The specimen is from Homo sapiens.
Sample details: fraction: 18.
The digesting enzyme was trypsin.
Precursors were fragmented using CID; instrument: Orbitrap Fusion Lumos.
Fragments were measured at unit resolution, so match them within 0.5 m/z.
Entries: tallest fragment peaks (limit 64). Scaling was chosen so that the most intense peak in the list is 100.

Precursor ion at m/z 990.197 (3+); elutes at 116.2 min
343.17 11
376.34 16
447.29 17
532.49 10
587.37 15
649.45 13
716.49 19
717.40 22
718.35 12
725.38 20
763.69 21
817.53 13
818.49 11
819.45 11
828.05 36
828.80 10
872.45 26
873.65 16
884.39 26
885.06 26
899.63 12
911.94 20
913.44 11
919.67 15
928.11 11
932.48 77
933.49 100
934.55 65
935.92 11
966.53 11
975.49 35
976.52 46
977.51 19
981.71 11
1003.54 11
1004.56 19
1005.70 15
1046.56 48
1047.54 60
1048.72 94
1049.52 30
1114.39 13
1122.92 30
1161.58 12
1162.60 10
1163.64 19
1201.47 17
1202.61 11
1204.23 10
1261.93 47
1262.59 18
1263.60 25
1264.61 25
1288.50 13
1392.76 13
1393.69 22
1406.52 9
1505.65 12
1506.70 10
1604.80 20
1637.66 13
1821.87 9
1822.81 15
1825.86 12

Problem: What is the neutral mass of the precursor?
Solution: Computed: 2967.569 Da. Method: (m/z − 1.00728) × 3.

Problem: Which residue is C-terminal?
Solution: Lysine (K).

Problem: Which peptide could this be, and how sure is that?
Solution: (tmt)-DSIEK(tmt)EHVEEISELFYDAK(tmt)
Certainty: confident
Runners-up: n/a

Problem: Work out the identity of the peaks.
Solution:
* 1048.72 = b(14)++
* 1261.93 = b(17)++
* 828.05 = b(10)++
* 1122.92 = b(15)++
* 884.39 = b(11)++
* 872.45 = y(5)
* 763.69 = b(9)++
* 725.38 = y(4)
* 447.29 = y(2)
* 1201.47 = y(8)
* 376.34 = y(1)
* 1114.39 = y(7) or b(15)-NH3++
* 1003.54 = a(5)
* 928.11 = b(12)++
* 1202.61 = y(8) iso1

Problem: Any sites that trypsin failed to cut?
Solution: Count: 1. Location: after K5.

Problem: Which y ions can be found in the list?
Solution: y1, y2, y4, y5 and y8.